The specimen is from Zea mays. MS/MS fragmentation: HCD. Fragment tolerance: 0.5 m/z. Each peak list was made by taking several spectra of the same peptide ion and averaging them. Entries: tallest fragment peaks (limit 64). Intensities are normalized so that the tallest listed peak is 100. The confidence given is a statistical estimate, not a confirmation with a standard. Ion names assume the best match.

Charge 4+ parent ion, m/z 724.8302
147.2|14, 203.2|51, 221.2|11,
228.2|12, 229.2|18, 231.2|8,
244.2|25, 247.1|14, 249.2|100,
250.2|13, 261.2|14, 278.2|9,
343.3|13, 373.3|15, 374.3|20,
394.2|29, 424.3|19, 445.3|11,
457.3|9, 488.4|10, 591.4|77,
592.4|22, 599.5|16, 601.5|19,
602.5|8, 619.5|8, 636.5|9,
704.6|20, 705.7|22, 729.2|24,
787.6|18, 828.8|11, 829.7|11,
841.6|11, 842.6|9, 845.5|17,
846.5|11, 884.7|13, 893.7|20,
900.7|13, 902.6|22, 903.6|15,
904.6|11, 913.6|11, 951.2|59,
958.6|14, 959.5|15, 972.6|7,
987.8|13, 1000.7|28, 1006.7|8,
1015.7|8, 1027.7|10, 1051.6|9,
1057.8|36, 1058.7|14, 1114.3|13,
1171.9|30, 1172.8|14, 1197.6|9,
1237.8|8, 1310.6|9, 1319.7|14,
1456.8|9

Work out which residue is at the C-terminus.
Residue: lysine (K).

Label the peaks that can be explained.
y1 147.2, y5 591.4, y6 704.6, y7 841.6, y8 972.6, y11 1319.7, y12 1456.8, y12++ 729.2, y14++ 828.8, y15++ 893.7, y16++ 951.2, y17++ 1000.7, y18++ 1057.8, y18+++ 705.7, y19++ 1114.3, y20++ 1171.9, y22++ 1310.6, b3 424.3, y15-H2O++ 884.7, a2 249.2, y5 13C 592.4

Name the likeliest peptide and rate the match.
FEFMDLNVDEAEHSMEMHLPYLAK (0.99)

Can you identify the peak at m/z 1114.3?
The peak at m/z 1114.3 comes from y19++, that is, the last 19 residues (LNVDEAEHSMEMHLPYLAK), charge 2+.